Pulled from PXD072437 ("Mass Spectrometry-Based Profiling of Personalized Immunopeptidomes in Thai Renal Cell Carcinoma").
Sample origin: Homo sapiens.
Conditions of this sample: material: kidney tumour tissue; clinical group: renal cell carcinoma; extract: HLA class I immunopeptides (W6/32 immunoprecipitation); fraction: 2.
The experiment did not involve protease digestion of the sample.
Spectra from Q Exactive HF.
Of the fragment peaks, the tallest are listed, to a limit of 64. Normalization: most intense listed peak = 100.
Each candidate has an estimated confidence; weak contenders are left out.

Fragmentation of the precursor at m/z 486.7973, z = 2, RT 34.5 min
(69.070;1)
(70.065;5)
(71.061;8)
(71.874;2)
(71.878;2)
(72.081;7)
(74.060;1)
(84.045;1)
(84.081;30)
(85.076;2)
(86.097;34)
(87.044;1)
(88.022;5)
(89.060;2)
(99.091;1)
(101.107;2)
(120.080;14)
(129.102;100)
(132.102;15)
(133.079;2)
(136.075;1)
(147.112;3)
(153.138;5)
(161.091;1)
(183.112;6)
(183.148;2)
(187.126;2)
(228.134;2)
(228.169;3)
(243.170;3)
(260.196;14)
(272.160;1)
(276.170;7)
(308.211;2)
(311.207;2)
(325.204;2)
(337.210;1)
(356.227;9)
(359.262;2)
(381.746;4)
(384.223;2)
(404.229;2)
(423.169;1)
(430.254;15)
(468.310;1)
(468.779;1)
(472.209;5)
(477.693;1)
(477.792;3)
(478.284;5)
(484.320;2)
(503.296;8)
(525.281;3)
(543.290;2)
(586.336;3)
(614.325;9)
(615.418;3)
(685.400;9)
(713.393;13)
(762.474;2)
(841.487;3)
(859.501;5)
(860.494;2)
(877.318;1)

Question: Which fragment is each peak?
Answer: y1 at 132.102, y2 at 260.196, y3 at 359.262, y6 at 615.418, y6 2+ at 308.211, y7 at 762.474, y7 2+ at 381.746, b5 at 543.290, b6 at 614.325, b7 at 713.393, b8 at 841.487, y2-NH3 at 243.170, b5-H2O at 525.281, a1 at 84.045, a2 at 183.112, a7 at 685.400, p-H2O 2+ at 477.792, p-NH3 2+ at 478.284, int GAV at 228.134, int KGAV at 356.227, int FKGA at 404.229, immonium V at 72.081, immonium K-NH3 at 84.081, immonium L/I at 86.097, immonium K at 101.107, immonium F at 120.080

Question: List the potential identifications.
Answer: [-17.0265]-QVFKGAVKI
Confidence: secure

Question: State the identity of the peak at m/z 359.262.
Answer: The ion y3 gives the peak at m/z 359.262; it corresponds to the last 3 residues (VKI), charge 1+.